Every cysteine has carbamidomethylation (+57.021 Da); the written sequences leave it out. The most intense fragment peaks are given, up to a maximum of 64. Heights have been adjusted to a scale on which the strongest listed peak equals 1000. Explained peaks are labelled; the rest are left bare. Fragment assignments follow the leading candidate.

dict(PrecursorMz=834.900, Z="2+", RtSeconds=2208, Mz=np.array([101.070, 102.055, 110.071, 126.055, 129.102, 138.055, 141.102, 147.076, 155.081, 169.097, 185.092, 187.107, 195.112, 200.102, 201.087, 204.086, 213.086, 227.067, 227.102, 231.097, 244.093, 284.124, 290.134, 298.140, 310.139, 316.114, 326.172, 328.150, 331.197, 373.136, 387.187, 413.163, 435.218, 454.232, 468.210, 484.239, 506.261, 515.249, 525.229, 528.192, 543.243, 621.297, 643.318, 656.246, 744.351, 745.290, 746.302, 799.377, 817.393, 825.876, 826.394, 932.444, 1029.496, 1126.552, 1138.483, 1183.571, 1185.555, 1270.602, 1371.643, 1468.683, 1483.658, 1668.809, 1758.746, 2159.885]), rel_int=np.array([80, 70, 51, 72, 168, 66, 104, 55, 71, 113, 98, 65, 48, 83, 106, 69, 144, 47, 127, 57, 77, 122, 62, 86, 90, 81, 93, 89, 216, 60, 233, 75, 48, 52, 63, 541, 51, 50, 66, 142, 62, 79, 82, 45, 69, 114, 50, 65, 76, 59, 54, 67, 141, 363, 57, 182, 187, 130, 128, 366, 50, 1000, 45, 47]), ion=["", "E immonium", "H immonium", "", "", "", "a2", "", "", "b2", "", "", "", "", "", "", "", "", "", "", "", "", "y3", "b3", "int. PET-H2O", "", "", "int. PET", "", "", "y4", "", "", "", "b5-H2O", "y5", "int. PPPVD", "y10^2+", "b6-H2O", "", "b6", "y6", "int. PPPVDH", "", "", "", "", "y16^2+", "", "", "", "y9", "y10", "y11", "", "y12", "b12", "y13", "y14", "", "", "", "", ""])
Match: APETSGPPPVDHPPPSS
Assignment confidence: almost certain
Chemical formula: C73H109N19O26
Theoretical neutral mass: 1667.7791 Da
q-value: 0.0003
Source protein: Steroid receptor RNA activator 1 (Sra1, Q80VJ2)
Position in protein: 51-67
Protein's organism: Mus musculus
Observed mass: 1667.785 Da
Stretches of unproven order: P9-D11, P15-S17

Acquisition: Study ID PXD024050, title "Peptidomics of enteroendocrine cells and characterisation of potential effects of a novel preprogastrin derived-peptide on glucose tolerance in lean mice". Sampled organism(s): Mus musculus. The peptides were analyzed without enzymatic digestion. Analysis was carried out on Q Exactive.